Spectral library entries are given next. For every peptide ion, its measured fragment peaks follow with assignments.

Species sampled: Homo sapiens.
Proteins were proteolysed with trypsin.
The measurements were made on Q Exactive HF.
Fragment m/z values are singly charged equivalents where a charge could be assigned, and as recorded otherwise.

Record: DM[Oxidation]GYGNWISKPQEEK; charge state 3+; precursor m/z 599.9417
<pre>
    147.113 [24] y1
    156.077 [21]
    159.078 [6]
    159.091 [34] immonium W
    169.132 [9]
    171.076 [24]
    173.093 [7]
    173.127 [27]
    174.058 [8]
    175.087 [10]
    175.119 [33]
    181.061 [22]
    182.045 [90]
    182.081 [18]
    183.112 [7]
    183.150 [8]
    185.165 [16]
    187.106 [8]
    193.097 [13]
    197.128 [7]
    199.070 [28] b2-CH4SO
    199.181 [8]
    201.068 [13]
    201.087 [7]
    201.123 [18]
    207.112 [18]
    211.143 [7]
    212.102 [6]
    213.159 [9]
    214.086 [6]
    214.155 [9]
    215.139 [8]
    216.098 [24]
    216.134 [13]
    217.945 [22]
    217.971 [17]
    219.081 [10]
    221.092 [16]
    226.118 [63]
    229.117 [12]
    235.108 [11]
    240.134 [7]
    242.147 [8]
    244.093 [8]
    244.166 [6]
    246.043 [10]
    246.157 [6]
    247.074 [18]
    258.144 [15] y2-H2O
    263.069 [17] b2
    265.119 [15]
    276.156 [12] y2
    283.129 [24]
    304.448 [12]
    316.094 [8]
    320.091 [7] b3
    334.107 [11]
    341.145 [7]
    344.156 [24]
    355.160 [14] internal PQE
    357.176 [8]
    358.149 [16] internal GNW
    359.238 [12]
    386.214 [10]
    389.182 [17]
    392.153 [8]
    415.188 [7]
    428.178 [10]
    457.238 [14]
    470.196 [7]
    472.211 [9]
    474.271 [8]
    476.273 [11]
    482.269 [6]
    484.205 [12] internal PQEE
    490.228 [9]
    499.298 [58]
    528.276 [12]
    603.305 [22]
    612.290 [10] y5-H2O
    612.385 [13]
    612.486 [6]
    630.310 [100] y5
    671.298 [6]
    713.430 [16]
    718.337 [52]
    753.378 [10]
    758.402 [12] y6
    768.372 [11] y13++
    776.300 [8] b7-CH4SO
    841.484 [11]
    845.436 [82] y7
    865.400 [19]
    952.434 [45]
    958.507 [37] y8
    987.367 [7]
    1067.468 [34]
    1144.613 [6] y9
    1163.510 [7]
    1315.647 [20] y11
</pre>
Certainty: secure, 99%